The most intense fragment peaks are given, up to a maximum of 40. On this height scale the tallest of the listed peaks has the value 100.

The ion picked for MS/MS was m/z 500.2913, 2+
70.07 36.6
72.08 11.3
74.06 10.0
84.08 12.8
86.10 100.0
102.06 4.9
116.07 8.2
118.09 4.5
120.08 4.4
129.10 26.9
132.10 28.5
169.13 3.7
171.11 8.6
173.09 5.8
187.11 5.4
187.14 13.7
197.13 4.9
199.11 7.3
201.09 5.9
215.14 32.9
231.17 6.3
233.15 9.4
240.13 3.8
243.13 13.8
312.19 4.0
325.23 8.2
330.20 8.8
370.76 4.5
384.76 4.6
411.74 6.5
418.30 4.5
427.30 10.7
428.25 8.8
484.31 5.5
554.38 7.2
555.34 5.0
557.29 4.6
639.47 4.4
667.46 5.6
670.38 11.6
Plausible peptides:
- LEKIADPTL	very strong, 99%
Modifications: none | Elemental formula: C45H78N10O15 | Calculated mass: 998.5648 Da | Precursor error: +3.2 ppm | Intensity explained: 64% | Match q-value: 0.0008 | Order not fixed by the main ion series: L1-E2, K3-I4, A5-D6
Marked peaks: P immonium at 70.07, T immonium at 74.06, K-17 immonium at 84.08, L/I immonium at 86.10, E immonium at 102.06, y1 at 132.10, internal PT-28 at 171.11, internal PT at 199.11, a2 at 215.14, y2 at 233.15, b2 at 243.13, y3-18 at 312.19, y3 at 330.20, internal KIAD at 428.25, b4 at 484.31, b6 at 670.38

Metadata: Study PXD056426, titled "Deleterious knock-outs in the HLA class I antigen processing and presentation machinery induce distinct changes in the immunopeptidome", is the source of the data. The sample under study is from Homo sapiens. Note that the peptides were measured with no protease digestion. Mass spectrometer Q Exactive HF, fragmentation HCD.